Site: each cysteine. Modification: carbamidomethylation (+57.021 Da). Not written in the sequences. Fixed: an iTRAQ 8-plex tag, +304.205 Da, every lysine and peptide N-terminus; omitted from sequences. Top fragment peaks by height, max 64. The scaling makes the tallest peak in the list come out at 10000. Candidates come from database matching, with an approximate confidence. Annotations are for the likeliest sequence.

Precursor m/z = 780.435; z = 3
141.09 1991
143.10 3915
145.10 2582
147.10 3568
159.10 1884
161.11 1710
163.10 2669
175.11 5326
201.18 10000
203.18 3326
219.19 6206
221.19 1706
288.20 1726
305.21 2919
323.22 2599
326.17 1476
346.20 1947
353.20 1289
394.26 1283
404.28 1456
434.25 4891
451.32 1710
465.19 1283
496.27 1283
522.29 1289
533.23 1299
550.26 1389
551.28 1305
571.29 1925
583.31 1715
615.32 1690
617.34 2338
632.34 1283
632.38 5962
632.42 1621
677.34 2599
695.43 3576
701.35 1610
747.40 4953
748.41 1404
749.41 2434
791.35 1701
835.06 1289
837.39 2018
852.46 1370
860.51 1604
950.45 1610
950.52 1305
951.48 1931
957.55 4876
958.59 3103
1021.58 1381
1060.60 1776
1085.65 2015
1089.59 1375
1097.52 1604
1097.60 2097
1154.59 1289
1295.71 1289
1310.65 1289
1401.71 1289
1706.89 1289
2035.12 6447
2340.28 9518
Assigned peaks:
- b1, 434.25
- y6, 632.38
- b4, 677.34
- y10++, 695.43
- y7, 747.40
- y8, 860.51
- b7, 950.45
- y9, 957.55
Sequences that fit:
1) EGGEASDKPIDSAVLSR [90%]
Modified residues: only the fixed ones; Formula: C85[13C]14H167N27[15N]2O35; Cleavages seen: 7 of 16; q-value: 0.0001; Residues whose order the peaks leave open: G2-E4, A5-D7, S12-R17

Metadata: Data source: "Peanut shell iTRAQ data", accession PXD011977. Sample origin: Arachis hypogaea. Recorded for this sample: run type: fraction series; material: shell; extract: high-pH reversed-phase peptide fraction; itraq channels: mixed treatment conditions. Digest: trypsin. Analysis was carried out on TripleTOF 5600.